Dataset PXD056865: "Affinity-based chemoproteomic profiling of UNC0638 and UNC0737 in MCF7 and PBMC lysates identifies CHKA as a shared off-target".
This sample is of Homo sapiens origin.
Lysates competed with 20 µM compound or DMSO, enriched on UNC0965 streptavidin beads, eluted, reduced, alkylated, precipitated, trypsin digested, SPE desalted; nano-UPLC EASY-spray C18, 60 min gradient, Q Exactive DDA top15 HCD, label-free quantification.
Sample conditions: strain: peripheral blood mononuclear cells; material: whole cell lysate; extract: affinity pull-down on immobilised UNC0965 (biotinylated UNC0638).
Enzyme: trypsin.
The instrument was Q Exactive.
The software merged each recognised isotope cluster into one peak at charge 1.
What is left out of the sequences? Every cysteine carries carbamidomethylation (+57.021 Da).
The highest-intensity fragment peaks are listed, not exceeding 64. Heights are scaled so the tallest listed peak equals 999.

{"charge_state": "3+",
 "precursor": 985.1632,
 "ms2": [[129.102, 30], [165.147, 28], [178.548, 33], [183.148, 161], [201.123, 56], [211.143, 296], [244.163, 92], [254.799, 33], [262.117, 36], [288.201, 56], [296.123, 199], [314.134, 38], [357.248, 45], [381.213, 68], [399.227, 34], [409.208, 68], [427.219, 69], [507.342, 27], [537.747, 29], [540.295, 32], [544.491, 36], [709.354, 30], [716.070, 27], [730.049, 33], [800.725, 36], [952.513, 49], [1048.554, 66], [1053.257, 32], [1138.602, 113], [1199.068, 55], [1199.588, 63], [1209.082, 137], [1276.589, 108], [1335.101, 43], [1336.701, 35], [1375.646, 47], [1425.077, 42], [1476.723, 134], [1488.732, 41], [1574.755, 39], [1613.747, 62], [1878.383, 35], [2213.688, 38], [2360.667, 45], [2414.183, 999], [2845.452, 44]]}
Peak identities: 183.15 internal PL-CO, 201.12 internal TV, 211.14 internal PL, 288.20 y2, 296.12 b3-H2O, 314.13 b3, 399.23 y3-H2O, 409.21 b4-H2O, 427.22 b4, 540.30 b5, 1199.07 y22-NH3 2+, 1276.59 y11, 1375.65 y12, 1476.72 y13, 1613.75 y14, 2414.18 y22
Sequence: ESPLLPAATELAFHTVNCSALNAEELR
Estimated confidence: 90%
Chemical formula: C128H205N35O43S
Theoretical neutral mass: 2952.4651 Da
Mass error: +0.9 ppm
Protein match: DnaJ homolog subfamily C member 13 (DNAJC13, O75165)
Protein positions: 1415-1441